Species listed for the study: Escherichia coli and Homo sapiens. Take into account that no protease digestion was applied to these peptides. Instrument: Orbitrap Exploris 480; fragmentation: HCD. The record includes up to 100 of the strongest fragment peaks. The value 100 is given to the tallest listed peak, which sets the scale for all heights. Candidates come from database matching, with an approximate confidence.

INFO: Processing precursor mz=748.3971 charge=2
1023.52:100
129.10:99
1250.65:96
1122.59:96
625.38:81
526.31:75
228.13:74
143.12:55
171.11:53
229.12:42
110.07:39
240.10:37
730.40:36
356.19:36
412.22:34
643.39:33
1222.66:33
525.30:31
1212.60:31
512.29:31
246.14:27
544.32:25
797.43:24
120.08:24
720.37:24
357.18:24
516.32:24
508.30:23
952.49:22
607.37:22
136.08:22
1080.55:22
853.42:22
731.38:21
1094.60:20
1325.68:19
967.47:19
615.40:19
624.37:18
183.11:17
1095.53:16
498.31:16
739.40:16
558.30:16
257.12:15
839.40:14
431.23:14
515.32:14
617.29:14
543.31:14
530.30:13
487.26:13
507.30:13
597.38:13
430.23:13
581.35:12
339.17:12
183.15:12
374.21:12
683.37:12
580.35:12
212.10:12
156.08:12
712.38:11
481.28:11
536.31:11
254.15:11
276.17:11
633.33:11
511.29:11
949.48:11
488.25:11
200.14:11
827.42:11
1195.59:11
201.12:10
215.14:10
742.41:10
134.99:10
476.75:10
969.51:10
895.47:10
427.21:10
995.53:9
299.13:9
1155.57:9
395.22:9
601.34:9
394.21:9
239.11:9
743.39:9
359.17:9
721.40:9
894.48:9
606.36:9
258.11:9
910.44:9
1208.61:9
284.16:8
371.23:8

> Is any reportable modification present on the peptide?
The answer is no.

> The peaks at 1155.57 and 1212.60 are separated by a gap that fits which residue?
Difference 57.03, in line with glycine (G) (residue mass 57.02).

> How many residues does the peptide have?
Length: 15 residues.

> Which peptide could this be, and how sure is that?
AVLGGERGGPEVQQV
How sure: firm
Other contenders: none found

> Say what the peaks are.
a2	143.12
b2	171.11
int. GGP	212.10
y2-H2O	228.13
y2-NH3	229.12
y2	246.14
y3-H2O	356.19
y3-NH3	357.18
y3	374.21
y9-NH3++	476.75
b9	797.43
b10	894.48
b10 isotope	895.47
y9-NH3	952.49
y9	969.51
a11	995.53
b11	1023.52
y10-H2O	1080.55
a12	1094.60
b12	1122.59
y11	1155.57
y12	1212.60
a13	1222.66
b13	1250.65
y13	1325.68